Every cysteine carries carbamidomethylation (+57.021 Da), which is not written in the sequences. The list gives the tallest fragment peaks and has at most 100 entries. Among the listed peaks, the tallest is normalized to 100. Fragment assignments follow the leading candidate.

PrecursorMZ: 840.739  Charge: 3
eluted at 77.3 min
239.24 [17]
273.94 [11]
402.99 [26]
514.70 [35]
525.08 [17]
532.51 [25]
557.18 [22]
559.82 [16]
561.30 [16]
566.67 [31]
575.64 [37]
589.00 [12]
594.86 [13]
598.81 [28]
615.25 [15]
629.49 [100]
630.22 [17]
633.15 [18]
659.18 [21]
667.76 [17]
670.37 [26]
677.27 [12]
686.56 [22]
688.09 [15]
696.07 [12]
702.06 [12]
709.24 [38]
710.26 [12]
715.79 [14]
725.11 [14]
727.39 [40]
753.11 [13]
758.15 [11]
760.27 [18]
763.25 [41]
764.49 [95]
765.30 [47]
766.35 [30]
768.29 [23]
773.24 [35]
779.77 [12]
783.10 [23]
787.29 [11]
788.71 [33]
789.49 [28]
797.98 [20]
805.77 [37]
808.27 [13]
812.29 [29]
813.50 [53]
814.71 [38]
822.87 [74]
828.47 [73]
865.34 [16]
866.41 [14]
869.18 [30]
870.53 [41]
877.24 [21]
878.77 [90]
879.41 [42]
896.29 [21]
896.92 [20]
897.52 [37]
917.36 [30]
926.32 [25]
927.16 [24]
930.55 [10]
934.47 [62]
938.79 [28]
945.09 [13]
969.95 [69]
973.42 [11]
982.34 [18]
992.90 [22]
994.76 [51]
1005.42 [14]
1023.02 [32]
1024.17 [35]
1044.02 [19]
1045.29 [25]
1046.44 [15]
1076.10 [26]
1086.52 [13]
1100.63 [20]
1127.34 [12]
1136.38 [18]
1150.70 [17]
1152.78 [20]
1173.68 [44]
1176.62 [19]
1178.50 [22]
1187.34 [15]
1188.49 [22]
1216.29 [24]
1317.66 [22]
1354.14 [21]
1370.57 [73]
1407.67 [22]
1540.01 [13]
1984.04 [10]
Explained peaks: y9++ or y4 at 532.51, b6 at 557.18, y5-H2O at 615.25, b12++ at 629.49, y5 at 633.15, y12++ at 667.76, b7 at 670.37, y13++ at 725.11, y6 at 764.49, y6 isotope at 765.30, b16-H2O++ at 813.50, b16++ at 822.87, y15++ at 869.18, y7 at 877.24, b17++ at 878.77, y16++ at 926.32, y8 at 934.47, y17++ at 982.34, b19++ at 994.76, y10 at 1150.70, b22++ at 1173.68, y12-NH3 at 1317.66, b13 at 1370.57
Possible identities:
1. LSAVDALNQCNAISEGIMTDELR - very strong
PTMs: only the fixed ones; Elemental formula: C103H174N30O39S2; Calculated monoisotopic mass: 2519.1996 Da; Bonds covered: 13 of 22; Specificity: one end was not made by the enzyme; Stretches of unproven order: L1-A6, Q9-C10, S14-E15, D20-L22

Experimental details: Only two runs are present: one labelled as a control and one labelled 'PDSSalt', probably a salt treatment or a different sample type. Proteins were cut into peptides with trypsin. Dissociation method: CID. The fragment scans are low resolution (about ±0.5 m/z).